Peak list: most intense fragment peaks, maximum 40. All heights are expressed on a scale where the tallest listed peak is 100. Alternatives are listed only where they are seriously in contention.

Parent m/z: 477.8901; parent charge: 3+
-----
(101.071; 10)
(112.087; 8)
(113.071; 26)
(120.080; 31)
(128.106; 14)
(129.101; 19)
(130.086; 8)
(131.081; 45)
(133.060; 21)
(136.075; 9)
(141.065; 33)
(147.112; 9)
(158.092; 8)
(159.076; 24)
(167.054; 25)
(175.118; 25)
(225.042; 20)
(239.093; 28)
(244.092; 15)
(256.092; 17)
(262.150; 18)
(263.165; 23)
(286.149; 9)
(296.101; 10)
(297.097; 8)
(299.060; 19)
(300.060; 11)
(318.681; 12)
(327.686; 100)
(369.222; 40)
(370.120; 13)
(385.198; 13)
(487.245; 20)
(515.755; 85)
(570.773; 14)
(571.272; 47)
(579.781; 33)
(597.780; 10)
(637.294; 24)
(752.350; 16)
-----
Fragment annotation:
175.118 → y1 +R
369.222 → y3 +PP
263.165 → y4^2 +R
327.686 → y5^2 +E
385.198 → y6^2 +D
487.245 → y8^2 +GF
515.755 → y9^2 +G
579.781 → y10^2 +Q
637.294 → y11^2 +D
159.076 → b2 +GT
158.092 → y1-NH3
318.681 → y5-H2O^2
570.773 → y10-H2O^2
571.272 → y10-NH3^2
141.065 → b2-H2O
256.092 → b3-H2O
131.081 → a2
244.092 → int(DQ)
286.149 → int(ER)
101.071 → Q immonium
112.087 → R-NH3 immonium
120.080 → F immonium
Best match: GTDQGGFDERPPR (prob. 99%)
Modified residues: none | Chemical formula: C59H90N20O22 | Monoisotopic mass: 1430.6539 Da | Precursor mass error: -3.8 ppm | Intensity explained: 69% | Bonds covered: 9 of 12 | Protein: Sulfatase-modifying factor enzyme-like domain-containing protein (NITMOv2_3646, A0A0K2GGF1) | Position in protein: 71-83 | Measured neutral mass: 1430.648 Da | Stretches of unproven order: G1-T2, G6-F7

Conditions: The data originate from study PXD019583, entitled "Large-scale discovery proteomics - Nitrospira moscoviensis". Source species: Nitrospira moscoviensis. Experimental condition: run type: fraction series; strain: M-1; genome: NZ_CP011801.1; material: cells; medium: NOB mineral salts medium with nitrite; setting: membrane bioreactor, steady state; extract: soluble protein fraction, high pH reversed-phase fractionated; fraction: high pH fraction 2. The proteins had been digested by trypsin. Instrument | Q Exactive.